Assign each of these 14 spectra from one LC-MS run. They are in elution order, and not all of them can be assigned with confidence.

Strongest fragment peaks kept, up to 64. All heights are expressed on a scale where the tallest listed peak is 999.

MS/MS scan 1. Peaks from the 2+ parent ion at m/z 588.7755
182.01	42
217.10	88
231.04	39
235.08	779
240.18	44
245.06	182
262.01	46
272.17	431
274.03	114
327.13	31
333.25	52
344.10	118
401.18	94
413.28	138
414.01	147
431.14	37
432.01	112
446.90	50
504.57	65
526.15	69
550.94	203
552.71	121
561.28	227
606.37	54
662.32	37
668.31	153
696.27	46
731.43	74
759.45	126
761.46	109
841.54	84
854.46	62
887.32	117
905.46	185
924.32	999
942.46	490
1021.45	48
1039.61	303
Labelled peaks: y_2 = 272.17, y_3 = 401.18, y_7 = 841.54, y_8 = 942.46, y_9 = 1039.61, b_2 = 235.08, b_8 = 905.46, y_9-H2O = 1021.45, b_2-H2O = 217.10, b_7-NH3 = 759.45, b_8-H2O = 887.32
Match: HPTNPNDEPR (90%)
Measured neutral mass: 1175.536 Da

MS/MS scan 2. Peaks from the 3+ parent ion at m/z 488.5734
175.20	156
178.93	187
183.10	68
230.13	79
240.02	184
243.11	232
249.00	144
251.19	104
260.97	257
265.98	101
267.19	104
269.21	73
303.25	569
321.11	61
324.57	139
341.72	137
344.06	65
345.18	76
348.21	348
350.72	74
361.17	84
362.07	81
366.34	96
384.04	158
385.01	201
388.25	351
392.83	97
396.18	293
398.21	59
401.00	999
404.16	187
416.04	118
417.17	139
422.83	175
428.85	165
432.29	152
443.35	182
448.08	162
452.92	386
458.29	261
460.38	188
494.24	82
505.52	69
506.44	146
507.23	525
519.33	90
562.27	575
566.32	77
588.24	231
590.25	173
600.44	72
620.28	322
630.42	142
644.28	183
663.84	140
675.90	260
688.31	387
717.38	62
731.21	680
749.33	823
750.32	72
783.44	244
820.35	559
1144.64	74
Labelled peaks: y_1 = 175.20, y_2 = 303.25, y_3 = 404.16, y_5 = 620.28, y_6 = 749.33, y_7 = 820.35, y_11++ = 663.84, b_2 = 265.98, b_4 = 507.23, b_5 = 644.28, b_7++ = 422.83, b_10+++ = 388.25, y_6-H2O++ = 366.34, b_2-NH3 = 249.00, b_3-H2O = 361.17, y_6 M+1 = 750.32
Match: HQLQHAEDTTQR (99%)
Measured neutral mass: 1462.698 Da

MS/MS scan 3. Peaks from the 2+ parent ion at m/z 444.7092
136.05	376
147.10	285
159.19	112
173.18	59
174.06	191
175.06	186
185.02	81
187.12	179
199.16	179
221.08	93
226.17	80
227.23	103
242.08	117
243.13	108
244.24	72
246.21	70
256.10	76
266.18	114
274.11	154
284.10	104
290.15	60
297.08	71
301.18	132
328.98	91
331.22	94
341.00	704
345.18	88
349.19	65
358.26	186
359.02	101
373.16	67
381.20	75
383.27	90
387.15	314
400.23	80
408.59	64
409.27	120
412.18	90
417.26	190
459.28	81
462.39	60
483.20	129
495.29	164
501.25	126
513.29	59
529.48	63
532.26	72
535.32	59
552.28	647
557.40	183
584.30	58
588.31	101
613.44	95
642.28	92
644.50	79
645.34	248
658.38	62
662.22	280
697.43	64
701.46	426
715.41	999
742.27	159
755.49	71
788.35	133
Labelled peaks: y_1 = 147.10, y_2 = 284.10, y_3 = 381.20, y_4 = 495.29, y_5 = 552.28, y_6 = 715.41, y_6++ = 358.26, b_1 = 174.06, b_6 = 742.27, y_2-H2O = 266.18, y_5-NH3 = 535.32, y_6-H2O = 697.43, immonium Y = 136.05
Match: (+42.01)-MYGNPHK (98%)
Measured neutral mass: 887.404 Da

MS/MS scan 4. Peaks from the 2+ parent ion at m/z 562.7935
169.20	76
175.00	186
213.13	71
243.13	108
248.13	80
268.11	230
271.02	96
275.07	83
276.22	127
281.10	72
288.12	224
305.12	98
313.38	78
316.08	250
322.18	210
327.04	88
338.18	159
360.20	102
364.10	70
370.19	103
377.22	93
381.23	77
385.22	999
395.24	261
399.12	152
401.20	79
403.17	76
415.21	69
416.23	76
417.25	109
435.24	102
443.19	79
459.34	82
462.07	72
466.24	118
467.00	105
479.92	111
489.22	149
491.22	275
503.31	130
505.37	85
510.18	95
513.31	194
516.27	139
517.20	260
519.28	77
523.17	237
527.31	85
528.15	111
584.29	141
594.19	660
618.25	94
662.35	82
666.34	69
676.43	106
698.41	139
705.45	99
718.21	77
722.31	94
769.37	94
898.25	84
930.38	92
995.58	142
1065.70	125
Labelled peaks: y_1 = 175.00, y_2 = 288.12, y_3 = 385.22, y_4 = 513.31, y_5 = 584.29, y_6 = 698.41, y_7 = 769.37, y_9 = 995.58, b_3-H2O = 338.18, b_5-H2O = 523.17, b_6-H2O = 594.19, b_7-H2O = 722.31, a_4 = 399.12
Match: EPEANAQPLR (99%)
Measured neutral mass: 1123.572 Da

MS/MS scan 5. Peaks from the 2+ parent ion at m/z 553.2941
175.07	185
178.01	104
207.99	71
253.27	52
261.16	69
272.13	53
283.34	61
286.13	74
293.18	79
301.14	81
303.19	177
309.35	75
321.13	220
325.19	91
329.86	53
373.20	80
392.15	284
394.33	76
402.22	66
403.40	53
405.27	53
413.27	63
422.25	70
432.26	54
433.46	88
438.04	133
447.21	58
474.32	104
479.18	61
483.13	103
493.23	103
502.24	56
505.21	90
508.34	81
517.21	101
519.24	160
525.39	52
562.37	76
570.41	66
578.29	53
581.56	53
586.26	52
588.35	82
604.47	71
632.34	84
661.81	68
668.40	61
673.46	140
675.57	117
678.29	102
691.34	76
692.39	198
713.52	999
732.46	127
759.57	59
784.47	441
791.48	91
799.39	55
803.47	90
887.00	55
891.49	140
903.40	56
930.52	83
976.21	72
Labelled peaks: y_1 = 175.07, y_2 = 303.19, y_6 = 673.46, b_3 = 433.46, b_4 = 562.37, b_5 = 675.57, b_6 = 732.46, b_7 = 803.47, y_4-H2O = 413.27, y_7-H2O = 784.47, a_3 = 405.27
Match: RFEELGAQR (70%)
Measured neutral mass: 1104.574 Da

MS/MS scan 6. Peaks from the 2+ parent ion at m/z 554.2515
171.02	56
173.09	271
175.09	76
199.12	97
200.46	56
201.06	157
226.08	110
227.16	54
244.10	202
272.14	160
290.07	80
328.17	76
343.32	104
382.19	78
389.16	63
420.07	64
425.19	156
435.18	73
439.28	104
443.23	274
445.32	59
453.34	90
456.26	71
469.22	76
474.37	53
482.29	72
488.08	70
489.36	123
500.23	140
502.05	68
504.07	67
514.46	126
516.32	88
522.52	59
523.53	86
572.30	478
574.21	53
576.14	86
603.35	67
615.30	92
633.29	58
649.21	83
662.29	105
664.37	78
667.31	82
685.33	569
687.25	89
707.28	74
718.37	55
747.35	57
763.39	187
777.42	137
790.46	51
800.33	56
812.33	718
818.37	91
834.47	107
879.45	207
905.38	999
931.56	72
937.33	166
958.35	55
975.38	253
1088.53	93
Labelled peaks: y_1 = 175.09, y_2 = 290.07, y_5 = 662.29, y_6 = 777.42, y_6++ = 389.16, y_7 = 937.33, y_7++ = 469.22, b_2 = 171.02, b_5 = 574.21, b_7 = 818.37, y_2-H2O = 272.14, y_4-H2O = 516.32, b_6-H2O = 687.25, b_7-H2O = 800.33, a_8 = 905.38
Match: AVC(+57.02)DQMLDR (85%)
Measured neutral mass: 1106.488 Da

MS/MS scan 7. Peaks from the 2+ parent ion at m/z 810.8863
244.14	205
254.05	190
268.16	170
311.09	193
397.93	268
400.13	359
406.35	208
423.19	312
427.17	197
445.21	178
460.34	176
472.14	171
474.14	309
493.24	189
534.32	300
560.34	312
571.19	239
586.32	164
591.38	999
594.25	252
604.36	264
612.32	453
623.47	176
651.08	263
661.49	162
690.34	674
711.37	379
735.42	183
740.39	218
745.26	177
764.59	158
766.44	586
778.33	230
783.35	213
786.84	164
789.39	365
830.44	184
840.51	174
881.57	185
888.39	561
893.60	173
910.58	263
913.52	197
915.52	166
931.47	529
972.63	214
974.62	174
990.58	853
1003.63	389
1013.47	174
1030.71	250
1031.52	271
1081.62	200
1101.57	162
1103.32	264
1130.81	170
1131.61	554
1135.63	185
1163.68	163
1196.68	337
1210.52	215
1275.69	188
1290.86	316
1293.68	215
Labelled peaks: y_4 = 534.32, y_5 = 591.38, y_6 = 690.34, y_7 = 789.39, y_8 = 888.39, y_9 = 1003.63, y_11 = 1131.61, b_10 = 931.47, b_11 = 1030.71, b_5-H2O = 472.14, b_10-H2O = 913.52
Match: TAGEMGADVVVGC(+57.02)AQR (90%)
Source protein: Glycine cleavage system P protein (CGC20_4605, A0A504XTT9)
Residues: 268-283
Measured neutral mass: 1619.758 Da

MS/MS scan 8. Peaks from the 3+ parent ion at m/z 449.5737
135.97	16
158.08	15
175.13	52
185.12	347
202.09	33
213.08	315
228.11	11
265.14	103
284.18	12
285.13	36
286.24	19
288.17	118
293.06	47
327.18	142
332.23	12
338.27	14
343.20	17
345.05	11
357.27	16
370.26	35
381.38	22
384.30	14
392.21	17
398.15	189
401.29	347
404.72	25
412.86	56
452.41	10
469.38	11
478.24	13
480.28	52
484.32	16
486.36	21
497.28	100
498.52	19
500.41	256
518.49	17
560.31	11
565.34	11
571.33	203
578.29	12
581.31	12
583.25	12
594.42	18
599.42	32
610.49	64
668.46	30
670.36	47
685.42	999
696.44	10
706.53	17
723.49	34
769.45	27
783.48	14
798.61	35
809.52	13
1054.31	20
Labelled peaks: y_5 = 599.42, y_6 = 670.36, y_7 = 769.45, b_2 = 293.06, a_2 = 265.14
Match: YEVSVVADSIHK (90%)
Measured neutral mass: 1345.699 Da

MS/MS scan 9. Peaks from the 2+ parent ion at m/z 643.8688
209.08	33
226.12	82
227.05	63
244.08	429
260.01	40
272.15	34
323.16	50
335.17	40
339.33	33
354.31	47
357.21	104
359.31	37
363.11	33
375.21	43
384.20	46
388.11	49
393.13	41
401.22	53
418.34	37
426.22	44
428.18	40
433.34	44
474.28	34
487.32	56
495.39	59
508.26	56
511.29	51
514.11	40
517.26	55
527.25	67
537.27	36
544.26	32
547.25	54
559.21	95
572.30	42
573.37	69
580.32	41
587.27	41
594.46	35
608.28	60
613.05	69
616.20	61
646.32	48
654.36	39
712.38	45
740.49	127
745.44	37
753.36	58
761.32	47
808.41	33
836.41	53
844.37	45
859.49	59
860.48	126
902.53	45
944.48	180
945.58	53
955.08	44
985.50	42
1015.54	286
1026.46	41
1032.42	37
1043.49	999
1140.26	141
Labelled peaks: y_2 = 244.08, y_5 = 547.25, y_6 = 646.32, y_9 = 944.48, y_10++ = 537.27, b_7 = 740.49, b_10 = 1043.49, y_2-H2O = 226.12, b_10-NH3 = 1026.46, a_7 = 712.38, a_10 = 1015.54, y_9 M+1 = 945.58
Match: RGENIAVFGVPK (85%)
Source protein: ATP-dependent 6-phosphofructokinase (pfk, A0A3S7X2Y4)
Residues: 213-224
Measured neutral mass: 1285.723 Da

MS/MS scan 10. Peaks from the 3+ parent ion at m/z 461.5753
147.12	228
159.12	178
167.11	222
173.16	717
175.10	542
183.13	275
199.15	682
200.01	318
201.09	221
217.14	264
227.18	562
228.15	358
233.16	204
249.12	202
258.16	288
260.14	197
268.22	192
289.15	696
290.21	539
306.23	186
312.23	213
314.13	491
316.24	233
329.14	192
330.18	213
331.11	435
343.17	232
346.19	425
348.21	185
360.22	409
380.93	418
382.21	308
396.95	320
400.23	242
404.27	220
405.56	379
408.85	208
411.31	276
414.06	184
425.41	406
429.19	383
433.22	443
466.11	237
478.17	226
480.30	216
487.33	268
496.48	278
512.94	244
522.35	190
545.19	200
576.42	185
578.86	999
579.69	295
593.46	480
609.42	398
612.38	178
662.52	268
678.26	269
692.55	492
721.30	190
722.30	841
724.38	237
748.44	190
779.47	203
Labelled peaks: y_1 = 147.12, y_3 = 380.93, y_7++ = 414.06, y_10++ = 578.86, b_2 = 227.18, b_3 = 314.13, b_7++ = 408.85, y_4-H2O = 478.17, a_2 = 199.15
Match: LLSEIMEADPHK (45%)
Measured neutral mass: 1381.704 Da

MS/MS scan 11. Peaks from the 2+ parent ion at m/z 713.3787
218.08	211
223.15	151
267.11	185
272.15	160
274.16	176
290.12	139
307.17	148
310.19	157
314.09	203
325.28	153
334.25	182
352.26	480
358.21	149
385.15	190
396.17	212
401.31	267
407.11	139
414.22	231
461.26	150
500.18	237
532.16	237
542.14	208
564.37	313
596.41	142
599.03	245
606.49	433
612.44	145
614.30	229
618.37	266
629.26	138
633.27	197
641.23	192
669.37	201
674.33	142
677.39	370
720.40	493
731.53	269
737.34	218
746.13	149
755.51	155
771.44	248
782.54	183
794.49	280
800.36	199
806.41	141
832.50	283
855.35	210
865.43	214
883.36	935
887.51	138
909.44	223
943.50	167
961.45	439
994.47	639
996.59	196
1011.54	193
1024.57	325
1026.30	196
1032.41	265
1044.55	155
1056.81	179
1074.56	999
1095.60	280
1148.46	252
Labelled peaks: y_2 = 272.15, y_5 = 618.37, y_6 = 731.53, y_7 = 832.50, y_8 = 961.45, y_9 = 1074.56, y_10++ = 606.49, b_3 = 352.26, y_8-H2O = 943.50, b_3-H2O = 334.25, b_6-H2O = 677.39
Match: TLHIETITNMPR (90%)
Measured neutral mass: 1424.743 Da

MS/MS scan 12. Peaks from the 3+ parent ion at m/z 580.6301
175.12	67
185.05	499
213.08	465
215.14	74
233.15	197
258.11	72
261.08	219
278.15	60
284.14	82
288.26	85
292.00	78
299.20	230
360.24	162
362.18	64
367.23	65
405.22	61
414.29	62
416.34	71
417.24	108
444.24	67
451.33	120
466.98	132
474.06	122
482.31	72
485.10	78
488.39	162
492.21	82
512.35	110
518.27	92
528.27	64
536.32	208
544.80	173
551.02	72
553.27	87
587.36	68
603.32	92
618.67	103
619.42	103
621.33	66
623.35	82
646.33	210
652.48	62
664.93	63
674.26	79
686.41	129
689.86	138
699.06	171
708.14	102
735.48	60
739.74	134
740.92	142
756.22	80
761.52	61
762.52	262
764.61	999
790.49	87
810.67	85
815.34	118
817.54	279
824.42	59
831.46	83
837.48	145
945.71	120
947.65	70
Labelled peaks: y_2 = 261.08, y_5 = 674.26, y_6 = 837.48, y_8+++ = 360.24, y_10++ = 618.67, y_11++ = 699.06, y_12++ = 764.61, b_2 = 213.08, b_7 = 790.49, b_5-H2O = 587.36, a_2 = 185.05
Match: LVMC(+57.02)TGQIYHYLNK (90%)
Measured neutral mass: 1738.868 Da

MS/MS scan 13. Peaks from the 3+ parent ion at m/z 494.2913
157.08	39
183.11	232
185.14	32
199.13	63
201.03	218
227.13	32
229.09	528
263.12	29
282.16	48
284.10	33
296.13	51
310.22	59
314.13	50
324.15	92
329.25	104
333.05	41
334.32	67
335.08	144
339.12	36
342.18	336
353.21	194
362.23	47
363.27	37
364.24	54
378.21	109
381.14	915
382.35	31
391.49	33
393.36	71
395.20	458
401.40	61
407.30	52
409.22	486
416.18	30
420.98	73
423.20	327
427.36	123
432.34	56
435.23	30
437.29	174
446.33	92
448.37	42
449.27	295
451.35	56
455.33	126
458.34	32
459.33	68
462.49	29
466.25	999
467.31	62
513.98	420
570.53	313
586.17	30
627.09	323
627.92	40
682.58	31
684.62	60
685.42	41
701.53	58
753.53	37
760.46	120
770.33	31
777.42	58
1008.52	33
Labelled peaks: y_3 = 329.25, y_9++ = 513.98, y_10++ = 570.53, y_11++ = 627.09, y_12++ = 684.62, b_2 = 229.09, b_3 = 342.18, b_4 = 455.33, b_7 = 770.33, b_3-H2O = 324.15, b_4-H2O = 437.29, a_2 = 201.03, a_4 = 427.36
Match: LDLIDEAILRPGR (90%)
Measured neutral mass: 1479.852 Da

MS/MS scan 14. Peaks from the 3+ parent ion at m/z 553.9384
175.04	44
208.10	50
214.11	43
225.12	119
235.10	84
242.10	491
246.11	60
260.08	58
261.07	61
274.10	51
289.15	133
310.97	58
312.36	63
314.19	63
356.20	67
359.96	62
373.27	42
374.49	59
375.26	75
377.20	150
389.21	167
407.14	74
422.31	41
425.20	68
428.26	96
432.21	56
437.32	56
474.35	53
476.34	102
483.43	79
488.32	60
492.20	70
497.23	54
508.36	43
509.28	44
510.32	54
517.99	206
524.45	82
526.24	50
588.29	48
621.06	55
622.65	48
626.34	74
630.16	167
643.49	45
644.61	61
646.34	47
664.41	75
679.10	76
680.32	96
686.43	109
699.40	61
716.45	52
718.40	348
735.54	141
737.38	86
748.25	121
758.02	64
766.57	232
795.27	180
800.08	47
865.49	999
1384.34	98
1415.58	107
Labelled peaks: no assignments
Match: unknown
Measured neutral mass: 1658.793 Da

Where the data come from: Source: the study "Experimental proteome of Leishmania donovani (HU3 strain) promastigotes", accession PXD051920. The specimen is from Leishmania donovani. Recorded for this sample: strain: HU3; material: promastigote cells; time: mid-logarithmic growth phase; medium: RPMI with 10% fetal bovine serum and hemin. The enzyme used for digestion was trypsin. MS instrument: LTQ Orbitrap Velos. Expect fragment mass errors of up to 0.5 m/z.